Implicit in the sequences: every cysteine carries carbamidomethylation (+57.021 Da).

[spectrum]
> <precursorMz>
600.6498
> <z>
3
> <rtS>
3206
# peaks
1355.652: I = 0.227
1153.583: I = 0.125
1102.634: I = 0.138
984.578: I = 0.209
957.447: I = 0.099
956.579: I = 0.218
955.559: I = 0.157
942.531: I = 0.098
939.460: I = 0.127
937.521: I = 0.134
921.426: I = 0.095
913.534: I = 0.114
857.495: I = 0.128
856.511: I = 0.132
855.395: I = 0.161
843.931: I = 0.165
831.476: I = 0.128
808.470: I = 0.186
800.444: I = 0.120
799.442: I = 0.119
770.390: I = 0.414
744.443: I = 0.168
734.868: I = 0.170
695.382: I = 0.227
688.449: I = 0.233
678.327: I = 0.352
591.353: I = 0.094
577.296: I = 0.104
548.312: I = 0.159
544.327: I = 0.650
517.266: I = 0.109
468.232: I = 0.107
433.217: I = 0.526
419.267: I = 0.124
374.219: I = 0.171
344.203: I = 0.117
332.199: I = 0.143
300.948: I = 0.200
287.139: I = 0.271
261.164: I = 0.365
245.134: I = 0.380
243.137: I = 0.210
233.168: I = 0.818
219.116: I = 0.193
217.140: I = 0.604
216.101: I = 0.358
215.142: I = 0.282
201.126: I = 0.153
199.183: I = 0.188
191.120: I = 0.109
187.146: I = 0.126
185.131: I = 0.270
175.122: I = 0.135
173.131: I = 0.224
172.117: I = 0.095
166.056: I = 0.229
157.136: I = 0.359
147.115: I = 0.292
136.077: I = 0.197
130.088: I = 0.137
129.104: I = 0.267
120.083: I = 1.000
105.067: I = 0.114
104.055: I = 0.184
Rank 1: IFALSDSEELFESGKK (confidence 0.99)
Modified residues: none
Theoretical neutral mass: 1798.8989 Da
Matched intensity: 37%
Precursor neutral mass: 1798.928 Da
Peaks accounted for: immonium F 120.083, y1-H2O 129.104, y1-NH3 130.088, y1 147.115, a2 233.168, b2 261.164, b3 332.199, y4 419.267, y5 548.312, y10 2+ 577.296, y12 2+ 678.327, y6 695.382, y13 2+ 734.868, y14 2+ 770.390, y7 808.470, y15 2+ 843.931, y8 937.521, y10 1153.583, y12 1355.652

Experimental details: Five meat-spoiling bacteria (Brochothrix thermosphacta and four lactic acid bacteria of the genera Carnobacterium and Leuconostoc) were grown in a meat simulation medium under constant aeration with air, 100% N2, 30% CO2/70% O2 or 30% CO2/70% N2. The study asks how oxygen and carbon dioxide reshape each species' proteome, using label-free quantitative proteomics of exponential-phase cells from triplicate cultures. Sample details: material: bacterial cells; medium: meat simulation medium; time: exponential growth phase. The protease used was trypsin. Acquisition details: instrument Q Exactive HF-X, fragmentation HCD.